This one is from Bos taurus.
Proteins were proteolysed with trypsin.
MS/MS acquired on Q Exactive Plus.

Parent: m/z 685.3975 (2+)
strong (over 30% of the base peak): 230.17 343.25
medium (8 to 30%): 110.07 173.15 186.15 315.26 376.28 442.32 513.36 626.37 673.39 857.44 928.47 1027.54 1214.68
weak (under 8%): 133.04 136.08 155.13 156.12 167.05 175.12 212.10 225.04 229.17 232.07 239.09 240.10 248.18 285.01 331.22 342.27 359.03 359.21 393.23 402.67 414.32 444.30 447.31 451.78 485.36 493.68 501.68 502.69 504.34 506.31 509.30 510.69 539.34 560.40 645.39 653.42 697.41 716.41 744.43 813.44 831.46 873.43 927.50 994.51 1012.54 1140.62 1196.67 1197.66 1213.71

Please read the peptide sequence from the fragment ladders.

Precursor (2+) at m/z 685.3975: neutral mass 1368.780 Da.

y series, C-terminal residue first, counted from water plus a proton (19.018):
y1 376.28: +357.26 = K(+229.16)
y2 539.34: +163.06 = Y
y3 626.37: +87.03 = S
y4 697.41: +71.04 = A
y5 857.44: +160.03 = C(+57.02)
y6 928.47: +71.03 = A
y7 1027.54: +99.07 = V
MH+ - last y ion: 342.25 = L/I with the terminal +229.16

b series, read from the N-terminus, beginning at a proton (1.007):
b1 343.25: +342.24 = L/I with the terminal +229.16
b2 442.32: +99.07 = V
b3 513.36: +71.04 = A
b4 673.39: +160.03 = C(+57.02)
b5 744.43: +71.04 = A
b6 831.46: +87.03 = S
b7 994.51: +163.05 = Y
Interval from the last b ion to the full peptide (MH+ less H2O): 357.27 = K(+229.16)

Peptide: [+229.1629]-IVAC[+57.0215]ASYK[+229.1629] | calculated mass: 1368.784 Da. The mass differences alone cannot distinguish L from I.

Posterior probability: 99%
Explained peaks: 133.04 is imm(C(cam)); 136.08 is imm(Y); 230.17 is tag ion; 232.07 is internal AC[+57.0215]; 315.26 is a1; 343.25 is b1; 376.28 is y1; 414.32 is a2; 442.32 is b2; 485.36 is a3; 513.36 is b3; 539.34 is y2; 626.37 is y3; 645.39 is a4; 673.39 is b4; 697.41 is y4; 744.43 is b5; 813.44 is b6-H2O; 831.46 is b6; 857.44 is y5; 928.47 is y6; 994.51 is b7; 1027.54 is y7